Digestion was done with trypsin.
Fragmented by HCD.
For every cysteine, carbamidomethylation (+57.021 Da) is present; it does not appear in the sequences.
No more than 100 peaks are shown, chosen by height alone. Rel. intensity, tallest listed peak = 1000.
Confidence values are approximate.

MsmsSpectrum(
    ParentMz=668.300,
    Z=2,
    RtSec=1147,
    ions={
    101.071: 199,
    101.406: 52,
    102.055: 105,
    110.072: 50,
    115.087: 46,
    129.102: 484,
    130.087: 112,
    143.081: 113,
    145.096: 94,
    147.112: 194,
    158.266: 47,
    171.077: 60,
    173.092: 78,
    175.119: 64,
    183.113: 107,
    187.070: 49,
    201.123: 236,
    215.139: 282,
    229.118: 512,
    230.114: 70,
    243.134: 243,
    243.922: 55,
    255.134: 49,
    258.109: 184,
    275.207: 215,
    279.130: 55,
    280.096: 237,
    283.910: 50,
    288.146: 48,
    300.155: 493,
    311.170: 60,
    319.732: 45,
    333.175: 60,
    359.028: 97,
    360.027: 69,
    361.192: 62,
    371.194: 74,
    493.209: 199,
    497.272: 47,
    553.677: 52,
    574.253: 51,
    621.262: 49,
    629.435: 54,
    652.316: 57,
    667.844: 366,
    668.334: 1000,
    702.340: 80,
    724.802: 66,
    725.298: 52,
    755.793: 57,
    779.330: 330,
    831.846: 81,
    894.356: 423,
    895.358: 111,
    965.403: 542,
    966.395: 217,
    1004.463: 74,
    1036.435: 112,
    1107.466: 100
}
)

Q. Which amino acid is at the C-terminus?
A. Lysine (K).

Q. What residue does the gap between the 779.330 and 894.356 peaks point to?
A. The gap comes to 115.026. The residue that fits is aspartate (D), residue mass 115.027.

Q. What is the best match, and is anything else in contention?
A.
* LDAAADGTQCGEK (0.90)

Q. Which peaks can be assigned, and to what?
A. 965.40 y9, 229.12 b2, 300.16 b3, 129.10 y1-H2O, 894.36 y8, 779.33 y7, 201.12 a2, 101.07 imm Q, 493.21 y4, 147.11 y1, 258.11 internal-DAA, 143.08 internal-AA, 1036.44 y10, 130.09 y1-NH3, 895.36 y8 isotope, 102.06 imm E, 1107.47 y11, 371.19 b4, 230.11 internal-TQ, 333.18 y3, 187.07 internal-DA, 621.26 y5, 115.09 internal-AA-CO